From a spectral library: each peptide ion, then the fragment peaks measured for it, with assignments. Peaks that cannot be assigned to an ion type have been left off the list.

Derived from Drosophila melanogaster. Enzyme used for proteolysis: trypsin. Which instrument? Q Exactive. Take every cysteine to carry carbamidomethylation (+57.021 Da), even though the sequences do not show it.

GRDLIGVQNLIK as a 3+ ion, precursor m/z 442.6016
101.07 → 159 "Q immonium"
129.10 → 954 "y_1-H2O"
130.09 → 276 "y_1-NH3"
147.11 → 577 "y_1"
244.16 → 89 "y_4²⁺"
260.20 → 221 "y_2"
329.16 → 718 "b_3"
487.32 → 225 "y_4"
527.33 → 175 "a_5"
555.32 → 224 "b_5"
584.35 → 96 "a_6"
598.36 → 431 "y_5-NH3"
612.34 → 999 "b_6"
615.38 → 645 "y_5"
711.41 → 160 "b_7"
714.46 → 119 "y_6"
771.47 → 560 "y_7"
How sure: confident

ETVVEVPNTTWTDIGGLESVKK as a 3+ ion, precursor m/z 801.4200
203.10 → 138 "a_2"
213.09 → 358 "b_2-H2O"
231.10 → 201 "b_2"
275.21 → 109 "y_2"
295.14 → 124 "int(PNT-H2O)"
312.15 → 481 "b_3-H2O"
313.15 → 240 "int(PNT)"
328.19 → 189 "int(VVE)"
330.17 → 273 "b_3"
411.22 → 274 "b_4-H2O"
429.23 → 146 "b_4"
461.31 → 84 "y_4"
540.27 → 159 "b_5-H2O"
558.28 → 75 "b_5"
817.48 → 215 "y_8"
864.45 → 68 "y_16-H2O²⁺"
864.95 → 249 "y_16-NH3²⁺"
873.46 → 999 "y_16²⁺"
914.49 → 96 "y_17-NH3²⁺"
922.98 → 224 "y_17²⁺"
923.49 → 332 "y_17²⁺ 13C"
930.56 → 177 "y_9"
987.50 → 125 "y_18²⁺"
1037.06 → 121 "y_19²⁺"
1045.58 → 94 "y_10"
1146.63 → 299 "y_11"
1332.72 → 270 "y_12"
1433.77 → 148 "y_13"
1534.81 → 97 "y_14"
1648.85 → 78 "y_15"
1745.91 → 160 "y_16"
1746.91 → 213 "y_16 13C"
How sure: confident

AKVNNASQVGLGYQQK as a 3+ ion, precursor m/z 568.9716
129.10 → 975 "y_1-H2O"
130.09 → 157 "y_1-NH3"
136.08 → 531 "Y immonium"
141.10 → 100 "b_3-H2O²⁺"
147.11 → 271 "y_1"
200.14 → 206 "b_2"
228.13 → 90 "int(GLG)"
257.16 → 104 "y_2-H2O"
258.14 → 132 "y_2-NH3"
275.17 → 99 "y_2"
299.67 → 114 "b_6²⁺"
334.18 → 80 "b_7-H2O²⁺"
385.22 → 142 "y_3-H2O"
386.20 → 146 "y_3-NH3"
403.23 → 150 "y_3"
462.23 → 74 "int(LGYQ)"
566.29 → 226 "y_4"
598.33 → 152 "b_6"
606.29 → 132 "y_5-NH3"
623.31 → 765 "y_5"
667.35 → 174 "b_7-H2O"
793.42 → 999 "y_7"
796.40 → 146 "b_8-NH3"
813.42 → 452 "b_8"
892.48 → 268 "y_8"
969.51 → 231 "b_10"
How sure: confident